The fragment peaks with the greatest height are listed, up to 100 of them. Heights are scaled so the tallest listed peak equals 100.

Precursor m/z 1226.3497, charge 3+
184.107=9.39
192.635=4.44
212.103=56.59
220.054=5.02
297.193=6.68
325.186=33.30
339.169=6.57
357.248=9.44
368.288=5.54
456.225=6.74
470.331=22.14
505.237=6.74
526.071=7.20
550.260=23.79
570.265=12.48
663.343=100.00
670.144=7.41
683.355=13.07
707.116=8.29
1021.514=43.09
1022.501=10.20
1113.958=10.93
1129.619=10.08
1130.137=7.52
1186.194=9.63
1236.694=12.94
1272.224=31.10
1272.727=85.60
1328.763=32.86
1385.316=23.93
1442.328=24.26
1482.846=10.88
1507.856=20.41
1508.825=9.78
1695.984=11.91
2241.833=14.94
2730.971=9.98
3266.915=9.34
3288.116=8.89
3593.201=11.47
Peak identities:
* 357.248 = y3
* 470.331 = y4
* 1129.619 = y19^2+
* 1186.194 = y20^2+
* 1236.694 = y21^2+
* 1272.224 = y22^2+
* 1328.763 = y23^2+
* 1385.316 = y24^2+
* 1442.328 = y25^2+
* 1507.856 = y26^2+
* 339.169 = b3
* 550.260 = b5
* 663.343 = b6
* 1021.514 = b9
* 184.107 = int PN-CO
* 212.103 = int PN
* 325.186 = int NLP
* 456.225 = int PNLM
* 570.265 = int PNLMN
* 683.355 = int PNLMNL
* 1272.727 = y22^2+ iso1
Call: [Gln->pyro-Glu]-QNLPNLMNLIATIFVFAVVIYFQGFRVDLPIK [probable, 90%]
Chemical formula: C178H274N40O42S; Monoisotopic mass: 3676.0255 Da; Precursor error: +0.5 ppm; Bond coverage: 12 of 31; From protein: Protein transport protein Sec61 subunit alpha isoform 1 (SEC61A1, P61619); Taxon: Homo sapiens; Observed mass: 3676.027 Da

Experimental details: Sample from Homo sapiens. Proteins were digested with trypsin. How were the ions fragmented? By HCD.